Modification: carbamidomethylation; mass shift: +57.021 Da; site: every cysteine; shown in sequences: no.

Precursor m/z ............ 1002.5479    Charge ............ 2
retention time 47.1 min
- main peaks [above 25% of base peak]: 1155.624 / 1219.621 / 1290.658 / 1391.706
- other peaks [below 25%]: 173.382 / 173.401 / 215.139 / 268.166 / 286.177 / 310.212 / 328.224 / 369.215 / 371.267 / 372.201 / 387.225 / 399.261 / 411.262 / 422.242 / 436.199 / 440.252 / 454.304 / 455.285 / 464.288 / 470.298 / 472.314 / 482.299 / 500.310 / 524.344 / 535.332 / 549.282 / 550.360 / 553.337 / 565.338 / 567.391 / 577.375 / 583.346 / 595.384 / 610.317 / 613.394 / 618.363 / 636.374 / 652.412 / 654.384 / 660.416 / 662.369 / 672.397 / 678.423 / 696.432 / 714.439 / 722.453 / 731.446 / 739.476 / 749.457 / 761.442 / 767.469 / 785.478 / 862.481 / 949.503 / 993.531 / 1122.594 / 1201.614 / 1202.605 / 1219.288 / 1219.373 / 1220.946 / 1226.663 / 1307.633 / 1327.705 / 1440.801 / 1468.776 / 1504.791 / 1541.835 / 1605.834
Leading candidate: ATLLTLTAPEMTVLLGGM(ox)R - 99%
PTMs: oxidation on M18
Chemical formula: C87H154N22O27S2
Mass error: +0.9 ppm
Share of listed intensity explained: 75%
Bonds covered: 12 of 18
Source protein: Catalase-peroxidase (katG, A0A0D8FQQ1)
Precursor neutral mass: 2003.081 Da
Ions assigned: internal-TL at 215.139, b3-H2O at 268.166, b3 at 286.177, internal-TLL-H2O at 310.212, internal-TLL at 328.224, a4 at 371.267, y4-CH4SO at 372.201, internal-TLTA at 387.225, b4 at 399.261, y4 at 436.199, a5 at 472.314, b5-H2O at 482.299, b5 at 500.310, y5 at 549.282, b6-H2O at 595.384, y11^2 at 610.317, b6 at 613.394, y6 at 662.369, b7-H2O at 696.432, b7 at 714.439, y7 at 761.442, b8-H2O at 767.469, b8 at 785.478, y8 at 862.481, y9 at 993.531, y11-CH4SO at 1155.624, y11-H2O at 1201.614, y11-NH3 at 1202.605, y11 at 1219.621, y12-CH4SO at 1226.663, y12 at 1290.658, y13-CH4SO at 1327.705, y13 at 1391.706, y14-CH4SO at 1440.801, y14 at 1504.791, y15-CH4SO at 1541.835, y15 at 1605.834

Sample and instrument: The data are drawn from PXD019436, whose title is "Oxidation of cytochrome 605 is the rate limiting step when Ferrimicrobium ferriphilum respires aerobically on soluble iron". The sample was sourced from Ferrimicrobium acidiphilum DSM 19497. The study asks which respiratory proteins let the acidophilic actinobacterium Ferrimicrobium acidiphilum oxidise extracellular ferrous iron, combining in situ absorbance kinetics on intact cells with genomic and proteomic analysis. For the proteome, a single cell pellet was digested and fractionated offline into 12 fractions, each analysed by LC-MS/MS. Recorded for this sample: run type: fraction series; strain: DSM 19497; material: cells; fraction: basic reverse phase fraction 06. Protease: trypsin. The measurements used Orbitrap Fusion as the mass spectrometer and HCD for fragmentation.